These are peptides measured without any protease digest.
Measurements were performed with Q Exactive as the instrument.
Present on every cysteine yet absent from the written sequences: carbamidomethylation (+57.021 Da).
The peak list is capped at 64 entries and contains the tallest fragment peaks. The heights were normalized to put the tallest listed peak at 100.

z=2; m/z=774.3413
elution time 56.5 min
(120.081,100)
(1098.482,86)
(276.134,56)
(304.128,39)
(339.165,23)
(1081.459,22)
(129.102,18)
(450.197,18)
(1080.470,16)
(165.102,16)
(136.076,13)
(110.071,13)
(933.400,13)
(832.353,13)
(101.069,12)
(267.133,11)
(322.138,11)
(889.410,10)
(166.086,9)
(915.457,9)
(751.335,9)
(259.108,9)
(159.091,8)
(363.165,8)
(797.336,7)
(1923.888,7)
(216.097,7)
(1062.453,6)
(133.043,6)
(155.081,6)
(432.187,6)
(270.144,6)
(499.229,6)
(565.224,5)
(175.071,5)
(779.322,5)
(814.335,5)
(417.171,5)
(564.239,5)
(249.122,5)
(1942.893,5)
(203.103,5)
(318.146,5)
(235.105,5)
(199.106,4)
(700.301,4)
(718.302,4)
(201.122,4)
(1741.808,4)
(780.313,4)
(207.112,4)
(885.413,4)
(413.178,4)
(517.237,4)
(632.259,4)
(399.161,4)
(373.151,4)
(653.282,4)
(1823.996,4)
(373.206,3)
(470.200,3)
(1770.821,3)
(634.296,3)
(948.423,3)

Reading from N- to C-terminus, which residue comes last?
Phenylalanine, symbol F.

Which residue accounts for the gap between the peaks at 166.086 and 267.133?
The distance between the peaks is 101.047, which fits the residue mass of threonine (T), 101.048.

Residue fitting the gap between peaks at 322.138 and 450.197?
Delta = 128.059; match: glutamine (Q) (residue mass 128.059).

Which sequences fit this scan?
SSFQPGFGSAGGSNTF [0.99]

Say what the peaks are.
120.081 is imm(F); 155.081 is int PG; 166.086 is y1; 175.071 is b2; 207.112 is int SF-CO; 216.097 is int NT; 235.105 is int SF; 249.122 is y2-H2O; 267.133 is y2; 276.134 is int FQ; 304.128 is b3-H2O; 322.138 is b3; 363.165 is y3-H2O; 432.187 is b4-H2O; 450.197 is b4; 517.237 is int PGFGSA; 564.239 is y6-H2O; 565.224 is y6-NH3; 653.282 is y7; 751.335 is b7; 779.322 is y9-H2O; 780.313 is y9-NH3; 797.336 is y9; 948.423 is b10-H2O; 1062.453 is b12-H2O; 1080.470 is b12; 1081.459 is y12-NH3; 1098.482 is y12